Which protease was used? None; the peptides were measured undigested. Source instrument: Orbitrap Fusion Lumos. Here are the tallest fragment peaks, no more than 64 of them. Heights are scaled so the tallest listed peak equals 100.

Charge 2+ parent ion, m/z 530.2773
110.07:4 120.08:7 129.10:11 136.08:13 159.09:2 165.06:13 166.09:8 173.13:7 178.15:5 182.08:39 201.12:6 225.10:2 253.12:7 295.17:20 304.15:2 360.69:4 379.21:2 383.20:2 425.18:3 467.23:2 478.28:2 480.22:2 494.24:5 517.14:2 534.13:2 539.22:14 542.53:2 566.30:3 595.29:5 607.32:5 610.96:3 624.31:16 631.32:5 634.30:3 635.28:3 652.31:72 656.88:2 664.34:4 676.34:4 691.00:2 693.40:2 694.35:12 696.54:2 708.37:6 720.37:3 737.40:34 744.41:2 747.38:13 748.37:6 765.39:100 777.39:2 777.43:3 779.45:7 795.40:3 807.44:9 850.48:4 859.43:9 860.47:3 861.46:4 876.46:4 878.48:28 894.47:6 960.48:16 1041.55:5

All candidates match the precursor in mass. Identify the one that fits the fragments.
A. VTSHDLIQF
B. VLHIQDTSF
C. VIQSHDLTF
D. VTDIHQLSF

Best fit: D

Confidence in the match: 99%
Ions assigned:
m/z 960.48: y8+
m/z 694.35: b6+
m/z 859.43: y7+
m/z 807.44: b7+
m/z 166.09: y1+
m/z 253.12: y2+
m/z 173.13: a2+
m/z 779.45: a7+
m/z 120.08: imm F
m/z 894.47: b8+
m/z 201.12: b2+
m/z 631.32: y5+
m/z 876.46: b8-H2O+
m/z 110.07: imm H
m/z 676.34: b6-H2O+
m/z 566.30: b5+
m/z 744.41: y6+
Another precursor seems to contribute: AGLHDSLALY (2+), giving y1+ 182.08, y2+ 295.17, b4+ 379.21, b5+ 494.24, b8+ 765.39, b9+ 878.48